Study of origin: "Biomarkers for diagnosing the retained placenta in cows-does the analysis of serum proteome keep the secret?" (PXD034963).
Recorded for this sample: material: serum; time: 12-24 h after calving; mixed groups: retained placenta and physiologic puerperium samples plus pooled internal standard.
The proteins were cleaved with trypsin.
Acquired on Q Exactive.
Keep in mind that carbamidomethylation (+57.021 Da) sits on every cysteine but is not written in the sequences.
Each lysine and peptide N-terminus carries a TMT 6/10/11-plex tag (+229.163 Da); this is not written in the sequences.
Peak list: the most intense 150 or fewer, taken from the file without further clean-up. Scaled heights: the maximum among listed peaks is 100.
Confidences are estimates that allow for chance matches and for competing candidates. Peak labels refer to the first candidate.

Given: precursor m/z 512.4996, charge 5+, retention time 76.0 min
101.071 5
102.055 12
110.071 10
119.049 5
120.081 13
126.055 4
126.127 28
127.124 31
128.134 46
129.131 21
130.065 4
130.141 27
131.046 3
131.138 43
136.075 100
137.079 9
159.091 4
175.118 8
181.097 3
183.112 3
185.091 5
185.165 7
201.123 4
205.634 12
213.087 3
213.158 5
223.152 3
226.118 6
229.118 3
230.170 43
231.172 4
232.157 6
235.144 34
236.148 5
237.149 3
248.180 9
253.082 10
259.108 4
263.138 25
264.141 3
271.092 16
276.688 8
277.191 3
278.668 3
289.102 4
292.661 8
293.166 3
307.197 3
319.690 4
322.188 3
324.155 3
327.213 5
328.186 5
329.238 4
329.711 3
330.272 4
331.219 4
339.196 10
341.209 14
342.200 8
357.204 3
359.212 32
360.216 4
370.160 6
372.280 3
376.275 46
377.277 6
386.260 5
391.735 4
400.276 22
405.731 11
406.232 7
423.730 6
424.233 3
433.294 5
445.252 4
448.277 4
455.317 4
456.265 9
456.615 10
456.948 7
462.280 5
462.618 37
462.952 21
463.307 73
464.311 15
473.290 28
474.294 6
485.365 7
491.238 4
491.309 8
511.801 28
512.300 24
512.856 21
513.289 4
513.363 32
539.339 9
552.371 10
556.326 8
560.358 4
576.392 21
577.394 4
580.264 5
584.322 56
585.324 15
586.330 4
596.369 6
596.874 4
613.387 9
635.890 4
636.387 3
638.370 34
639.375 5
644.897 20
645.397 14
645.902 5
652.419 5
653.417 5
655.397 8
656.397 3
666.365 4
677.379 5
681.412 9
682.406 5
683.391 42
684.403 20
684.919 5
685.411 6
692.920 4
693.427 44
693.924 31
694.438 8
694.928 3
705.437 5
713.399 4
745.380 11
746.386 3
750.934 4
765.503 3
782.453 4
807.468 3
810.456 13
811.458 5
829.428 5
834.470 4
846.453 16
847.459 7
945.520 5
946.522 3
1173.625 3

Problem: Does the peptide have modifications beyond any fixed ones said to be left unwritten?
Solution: No.

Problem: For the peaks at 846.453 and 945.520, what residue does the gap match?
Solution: Observed 99.067, residue mass 99.068, matched to valine (V).

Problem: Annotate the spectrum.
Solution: 376.275 (y1 +K) | 463.307 (y2 +S) | 232.157 (y2^2+) | 576.392 (y3 +L) | 705.437 (y4 +E) | 834.470 (y5 +E) | 596.369 (y6^2+ +K) | 644.897 (y7^2+ +P) | 693.427 (y8^2+ +P) | 462.618 (y8^3+) | 750.934 (y9^2+ +D) | 359.212 (b1 +E) | 456.265 (b2 +P) | 584.322 (b3 +Q) | 683.391 (b4 +V) | 846.453 (b5 +Y) | 945.520 (b6 +V) | 1173.625 (b8 +LD) | 223.152 (y2-H2O^2+) | 635.890 (y7-H2O^2+) | 666.365 (b4-NH3) | 829.428 (b5-NH3) | 331.219 (a1) | 556.326 (a3) | 655.397 (a4) | 183.112 (LS-H2O internal) | 185.091 (DP-CO internal) | 185.165 (VL-CO internal) | 201.123 (LS internal) | 213.087 (DP internal) | 213.158 (VL internal) | 226.118 (PQ internal) | 229.118 (LD internal) | 235.144 (VY-CO internal) | 263.138 (VY internal) | 328.186 (VLD internal) | 455.317 (PK internal) | 552.371 (PPK internal) | 681.412 (PPKE internal) | 713.399 (PKEE internal) | 810.456 (PPKEE internal) | 101.071 (Q immonium) | 102.055 (E immonium) | 136.075 (Y immonium) | 230.170 (intact tag) | 126.127 (tag reporter) | 127.124 (tag reporter) | 128.134 (tag reporter) | 129.131 (tag reporter) | 130.141 (tag reporter) | 131.138 (tag reporter) | 137.079 (Y immonium iso1) | 231.172 (intact tag iso1) | 236.148 (VY-CO internal iso1) | 264.141 (VY internal iso1) | 360.216 (b1 iso1) | 377.277 (y1 iso1) | 462.952 (y8^3+ iso1) | 464.311 (y2 iso1) | 577.394 (y3 iso1) | 585.324 (b3 iso1) | 586.330 (b3 iso2) | 596.874 (y6^2+ iso1) | 636.387 (y7-H2O^2+ iso1) | 645.397 (y7^2+ iso1) | 645.902 (y7^2+ iso2) | 656.397 (a4 iso1) | 693.924 (y8^2+ iso1) | 811.458 (PPKEE internal iso1) | 847.459 (b5 iso1) | 946.522 (b6 iso1)

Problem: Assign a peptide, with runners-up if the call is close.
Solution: EPQVYVLDPPKEELSK
P(correct): 0.99

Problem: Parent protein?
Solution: Ig-like domain-containing protein (A0AAA9T0J6), residues 190 to 205; it is shared, with other genes numbering 1.